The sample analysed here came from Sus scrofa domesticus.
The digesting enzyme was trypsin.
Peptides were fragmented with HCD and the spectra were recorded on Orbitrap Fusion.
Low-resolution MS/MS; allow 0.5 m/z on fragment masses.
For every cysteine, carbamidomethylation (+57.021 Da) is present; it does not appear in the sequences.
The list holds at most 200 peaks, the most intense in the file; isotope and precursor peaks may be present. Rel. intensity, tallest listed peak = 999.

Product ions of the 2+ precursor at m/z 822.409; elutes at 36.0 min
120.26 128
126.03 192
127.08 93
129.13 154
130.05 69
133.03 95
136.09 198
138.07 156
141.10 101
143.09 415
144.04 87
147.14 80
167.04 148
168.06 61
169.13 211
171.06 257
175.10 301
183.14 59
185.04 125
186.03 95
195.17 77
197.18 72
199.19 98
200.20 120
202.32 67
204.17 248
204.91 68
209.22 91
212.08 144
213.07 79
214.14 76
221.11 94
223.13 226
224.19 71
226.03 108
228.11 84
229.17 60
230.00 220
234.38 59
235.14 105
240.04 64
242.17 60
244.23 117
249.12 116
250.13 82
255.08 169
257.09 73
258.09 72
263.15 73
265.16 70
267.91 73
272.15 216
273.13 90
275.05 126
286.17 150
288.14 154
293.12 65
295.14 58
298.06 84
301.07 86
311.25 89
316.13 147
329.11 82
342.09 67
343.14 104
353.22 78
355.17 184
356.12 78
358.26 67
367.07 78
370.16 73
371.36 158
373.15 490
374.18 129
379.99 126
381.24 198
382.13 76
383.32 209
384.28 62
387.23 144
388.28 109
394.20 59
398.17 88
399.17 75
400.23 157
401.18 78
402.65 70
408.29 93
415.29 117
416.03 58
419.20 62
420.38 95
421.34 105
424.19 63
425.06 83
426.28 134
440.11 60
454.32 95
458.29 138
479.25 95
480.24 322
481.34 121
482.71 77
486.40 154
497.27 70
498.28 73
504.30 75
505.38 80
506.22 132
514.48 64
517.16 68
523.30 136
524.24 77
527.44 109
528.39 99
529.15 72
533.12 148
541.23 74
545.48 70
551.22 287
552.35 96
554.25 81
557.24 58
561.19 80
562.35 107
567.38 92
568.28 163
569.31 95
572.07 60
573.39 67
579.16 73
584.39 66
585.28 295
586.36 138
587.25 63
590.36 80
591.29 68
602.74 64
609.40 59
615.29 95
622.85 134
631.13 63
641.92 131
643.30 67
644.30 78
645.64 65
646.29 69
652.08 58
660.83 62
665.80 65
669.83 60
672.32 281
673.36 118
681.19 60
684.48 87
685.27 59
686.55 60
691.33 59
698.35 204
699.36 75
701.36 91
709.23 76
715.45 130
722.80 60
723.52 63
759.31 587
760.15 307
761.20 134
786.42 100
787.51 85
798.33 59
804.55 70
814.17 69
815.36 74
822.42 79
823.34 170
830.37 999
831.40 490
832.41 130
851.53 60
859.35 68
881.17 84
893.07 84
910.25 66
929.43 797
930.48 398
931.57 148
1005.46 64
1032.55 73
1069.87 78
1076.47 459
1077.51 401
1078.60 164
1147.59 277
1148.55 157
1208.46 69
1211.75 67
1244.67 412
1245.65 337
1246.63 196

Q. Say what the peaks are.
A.
* 175.10 = y1
* 272.15 = y2
* 373.15 = y3
* 585.28 = y5
* 672.32 = y6
* 759.31 = y7
* 830.37 = y8
* 929.43 = y9
* 1076.47 = y10
* 1147.59 = y11
* 1244.67 = y12
* 171.06 = b2
* 286.17 = b3
* 400.23 = b4
* 497.27 = b5
* 568.28 = b6
* 715.45 = b7
* 255.08 = y2-NH3
* 355.17 = y3-H2O
* 479.25 = b5-H2O
* 480.24 = b5-NH3
* 551.22 = b6-NH3
* 698.35 = b7-NH3
* 143.09 = a2
* 374.18 = y3 iso1
* 481.34 = b5-NH3 iso1
* 552.35 = b6-NH3 iso1
* 586.36 = y5 iso1
* 673.36 = y6 iso1
* 699.36 = b7-NH3 iso1
* 760.15 = y7 iso1
* 831.40 = y8 iso1
* 930.48 = y9 iso1
* 1148.55 = y11 iso1
* 1245.65 = y12 iso1

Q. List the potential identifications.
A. GIDNPAFVASSPDTPR, secure

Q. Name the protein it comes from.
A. Solute carrier organic anion transporter family member (A0A4X1TMZ3), residues 6 to 21; the same sequence is also encoded elsewhere (other genes: 5).

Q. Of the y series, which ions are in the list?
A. y1, y2, y3, y5, y6, y7, y8, y9, y10, y11 and y12.

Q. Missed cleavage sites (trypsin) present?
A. It has none.